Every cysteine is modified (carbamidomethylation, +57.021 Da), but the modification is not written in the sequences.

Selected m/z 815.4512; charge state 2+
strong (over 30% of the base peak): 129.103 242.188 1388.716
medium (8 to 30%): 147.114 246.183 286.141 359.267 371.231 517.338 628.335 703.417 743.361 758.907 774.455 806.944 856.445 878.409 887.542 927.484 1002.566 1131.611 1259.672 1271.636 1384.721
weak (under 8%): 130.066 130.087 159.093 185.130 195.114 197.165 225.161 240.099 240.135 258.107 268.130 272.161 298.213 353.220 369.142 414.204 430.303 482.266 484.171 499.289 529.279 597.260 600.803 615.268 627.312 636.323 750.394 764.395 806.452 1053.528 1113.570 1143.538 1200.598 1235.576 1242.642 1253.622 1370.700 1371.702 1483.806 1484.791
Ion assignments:
* 129.10 = y1-H2O
* 130.09 = y1-NH3
* 147.11 = y1
* 159.09 = Imm-W
* 185.13 = IA internal
* 225.16 = b2-NH3
* 242.19 = b2
* 246.18 = y2
* 272.16 = SAL internal
* 353.22 = b3-H2O
* 359.27 = y3
* 371.23 = b3
* 430.30 = y4
* 482.27 = b4-NH3
* 499.29 = b4
* 517.34 = y5
* 600.80 = b10++
* 627.31 = b11-H2O++
* 628.34 = b5
* 636.32 = b11++
* 703.42 = y6
* 743.36 = b6
* 750.39 = y13-NH3++
* 758.91 = y13++
* 774.46 = y7
* 806.45 = precursor-H2O++
* 806.94 = precursor-NH3++
* 856.45 = b7
* 887.54 = y8
* 927.48 = b8
* 1002.57 = y9
* 1113.57 = b9
* 1131.61 = y10
* 1200.60 = b10
* 1242.64 = y11-NH3
* 1253.62 = b11-H2O
* 1259.67 = y11
* 1271.64 = b11
* 1370.70 = y12-H2O
* 1371.70 = y12-H2O 13C
* 1384.72 = b12
* 1388.72 = y12
Matches:
#1 LKEQEDIAWSALVK, 99%
PTMs: none | Precursor error: +6.4 ppm | Matched intensity: 86% | Protein match: Probable methyltransferase-like protein 25 (METTL25, Q8N6Q8)

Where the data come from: This sample is of Homo sapiens origin. Note that fragmentation was by HCD.